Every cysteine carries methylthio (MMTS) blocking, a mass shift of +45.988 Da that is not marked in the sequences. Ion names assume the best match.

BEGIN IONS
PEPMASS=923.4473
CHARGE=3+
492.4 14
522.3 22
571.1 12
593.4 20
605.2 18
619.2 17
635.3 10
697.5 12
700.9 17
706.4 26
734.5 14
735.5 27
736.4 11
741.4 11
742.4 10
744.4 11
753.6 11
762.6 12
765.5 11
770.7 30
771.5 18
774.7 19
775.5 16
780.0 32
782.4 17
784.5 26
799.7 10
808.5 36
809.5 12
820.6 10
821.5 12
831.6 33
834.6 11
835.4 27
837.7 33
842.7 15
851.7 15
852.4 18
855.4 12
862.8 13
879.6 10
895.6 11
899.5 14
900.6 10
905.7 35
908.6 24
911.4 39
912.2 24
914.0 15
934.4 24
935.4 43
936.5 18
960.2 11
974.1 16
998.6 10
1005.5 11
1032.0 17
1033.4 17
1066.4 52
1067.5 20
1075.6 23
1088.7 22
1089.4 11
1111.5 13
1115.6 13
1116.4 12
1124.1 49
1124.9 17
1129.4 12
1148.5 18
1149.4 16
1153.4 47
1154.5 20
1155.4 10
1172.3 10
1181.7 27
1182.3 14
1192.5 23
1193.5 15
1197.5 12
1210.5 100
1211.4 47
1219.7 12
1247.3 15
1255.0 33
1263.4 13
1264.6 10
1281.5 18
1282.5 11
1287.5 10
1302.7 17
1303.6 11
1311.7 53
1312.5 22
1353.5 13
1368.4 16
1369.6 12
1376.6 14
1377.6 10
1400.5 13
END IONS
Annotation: 522.3 y4+; 706.4 y6+ +LA; 821.5 y7+ +D; 935.4 y8+ +N; 1066.4 y9+ +M; 1153.4 y10+ +S; 1210.5 y11+ +G; 1281.5 y12+ +A; 741.4 y14++ +LS; 820.6 y16++ +SA; 1075.6 y21++; 619.2 b5+; 1129.4 b10+; 1287.5 b12+ +SA; 700.9 b13++ +L; 744.4 b14++ +S; 780.0 b15++ +A; 808.5 b16++ +G; 1032.0 b20++; 1088.7 b21++ +L; 1124.1 b22++ +A; 1181.7 b23++ +D; 1255.0 b24++ +F; 1311.7 b25++ +L; 1192.5 y11-H2O+; 936.5 y8+ iso1; 1067.5 y9+ iso1; 1154.5 y10+ iso1; 1193.5 y11-H2O+ iso1; 1211.4 y11+ iso1; 1282.5 y12+ iso1
Candidate peptides:
* DKIDFPADNISALSAGSMNDLADFLK (highly likely)
Mods: none | Calculated monoisotopic mass: 2767.3375 Da | Precursor mass error: -6.3 ppm | Matched intensity: 44% | Bond coverage: 16 of 25 | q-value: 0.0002 | From protein: Uncharacterized protein (BEMITA_LOCUS5824, A0A9P0A935) | Location: 71-96 | Order taken from the database: D1-F5, P6-I10, S11-A12

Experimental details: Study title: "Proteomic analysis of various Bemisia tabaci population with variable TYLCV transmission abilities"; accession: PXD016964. Species of origin: Bemisia tabaci. Experimental condition: material: whole adult insects; medium: cotton seedlings. The digestion used trypsin. Acquisition was done on LTQ Orbitrap Velos. Fragment m/z values are accurate only to about 0.5.